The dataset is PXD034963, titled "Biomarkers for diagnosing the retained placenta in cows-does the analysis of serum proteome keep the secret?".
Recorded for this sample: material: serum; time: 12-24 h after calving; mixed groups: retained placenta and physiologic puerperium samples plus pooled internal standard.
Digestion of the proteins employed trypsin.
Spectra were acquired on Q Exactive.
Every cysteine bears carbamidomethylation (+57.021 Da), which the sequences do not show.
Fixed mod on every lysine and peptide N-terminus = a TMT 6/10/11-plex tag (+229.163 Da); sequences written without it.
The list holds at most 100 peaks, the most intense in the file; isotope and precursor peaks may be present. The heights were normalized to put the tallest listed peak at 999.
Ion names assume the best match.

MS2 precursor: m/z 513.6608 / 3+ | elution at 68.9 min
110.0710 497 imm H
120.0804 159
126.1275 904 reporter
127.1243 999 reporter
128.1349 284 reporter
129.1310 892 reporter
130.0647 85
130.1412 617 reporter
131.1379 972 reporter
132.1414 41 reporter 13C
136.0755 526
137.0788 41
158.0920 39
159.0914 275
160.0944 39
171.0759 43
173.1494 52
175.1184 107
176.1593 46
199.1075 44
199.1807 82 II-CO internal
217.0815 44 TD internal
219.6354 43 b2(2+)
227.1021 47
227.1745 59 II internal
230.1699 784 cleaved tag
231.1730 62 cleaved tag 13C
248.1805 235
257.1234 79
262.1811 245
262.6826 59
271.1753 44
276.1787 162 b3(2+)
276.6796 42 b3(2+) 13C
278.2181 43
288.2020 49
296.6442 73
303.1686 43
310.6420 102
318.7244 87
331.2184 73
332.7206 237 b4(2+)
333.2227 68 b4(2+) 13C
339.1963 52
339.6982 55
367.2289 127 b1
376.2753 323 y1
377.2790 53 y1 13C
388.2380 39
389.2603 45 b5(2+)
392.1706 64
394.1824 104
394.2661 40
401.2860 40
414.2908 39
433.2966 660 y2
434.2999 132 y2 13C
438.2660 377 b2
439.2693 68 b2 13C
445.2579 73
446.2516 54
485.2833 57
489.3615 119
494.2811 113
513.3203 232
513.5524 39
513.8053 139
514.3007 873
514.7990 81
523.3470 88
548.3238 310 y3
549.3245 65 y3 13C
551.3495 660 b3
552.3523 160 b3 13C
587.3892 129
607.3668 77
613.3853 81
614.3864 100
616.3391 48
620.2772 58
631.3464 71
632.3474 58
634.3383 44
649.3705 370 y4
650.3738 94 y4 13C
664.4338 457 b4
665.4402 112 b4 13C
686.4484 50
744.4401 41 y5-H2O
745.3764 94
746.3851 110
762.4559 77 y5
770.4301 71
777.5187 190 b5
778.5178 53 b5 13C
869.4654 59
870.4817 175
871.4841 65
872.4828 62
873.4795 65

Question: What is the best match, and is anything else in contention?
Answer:
#1 HAIILLTDGK - very high

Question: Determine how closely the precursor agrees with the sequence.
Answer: The computed m/z is 513.6605; the error is therefore +0.5 ppm.

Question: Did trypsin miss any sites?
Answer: No missed sites.